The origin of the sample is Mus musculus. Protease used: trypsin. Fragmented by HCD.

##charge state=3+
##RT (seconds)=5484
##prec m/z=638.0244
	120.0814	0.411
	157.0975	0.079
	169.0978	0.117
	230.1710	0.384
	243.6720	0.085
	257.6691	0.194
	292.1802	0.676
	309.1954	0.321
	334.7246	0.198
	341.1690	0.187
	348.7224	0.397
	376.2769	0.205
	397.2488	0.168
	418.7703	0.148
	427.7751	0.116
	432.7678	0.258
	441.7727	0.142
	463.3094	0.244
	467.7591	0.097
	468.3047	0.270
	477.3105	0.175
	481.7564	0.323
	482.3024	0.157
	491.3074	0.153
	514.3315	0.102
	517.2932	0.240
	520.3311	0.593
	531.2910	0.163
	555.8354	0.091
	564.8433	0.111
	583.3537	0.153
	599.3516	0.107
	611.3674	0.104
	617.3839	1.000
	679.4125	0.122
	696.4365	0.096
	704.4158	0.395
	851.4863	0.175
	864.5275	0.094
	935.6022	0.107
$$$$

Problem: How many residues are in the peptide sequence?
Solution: 13 residues in total.

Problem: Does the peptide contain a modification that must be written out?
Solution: Affirmative: a TMT 6/10/11-plex tag on the N-terminus, phosphorylation on S3 and a TMT 6/10/11-plex tag on K13.

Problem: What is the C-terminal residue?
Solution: That is lysine (K).

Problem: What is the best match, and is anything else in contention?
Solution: (tmt)-QRS(ph)LPAVFSPGSK(tmt)
Estimated probability: 0.99
Other contenders: none

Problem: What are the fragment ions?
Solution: 120.0814 (imm. F); 169.0978 (internal PA); 230.1710 (cleaved tag); 257.6691 (b2++); 292.1802 (b3-H3PO4++); 309.1954 (y4++); 341.1690 (b3++); 348.7224 (b4-H3PO4++); 376.2769 (y1); 397.2488 (b5-H3PO4++); 432.7678 (b6-H3PO4++); 463.3094 (y2); 481.7564 (b6++); 482.3024 (b7-H3PO4++); 514.3315 (b2); 520.3311 (y3); 531.2910 (b7++); 555.8354 (b8-H3PO4++); 583.3537 (b3-H3PO4); 599.3516 (b9-H3PO4++); 617.3839 (y4); 696.4365 (b4-H3PO4); 704.4158 (y5); 851.4863 (y6); 864.5275 (b6-H3PO4)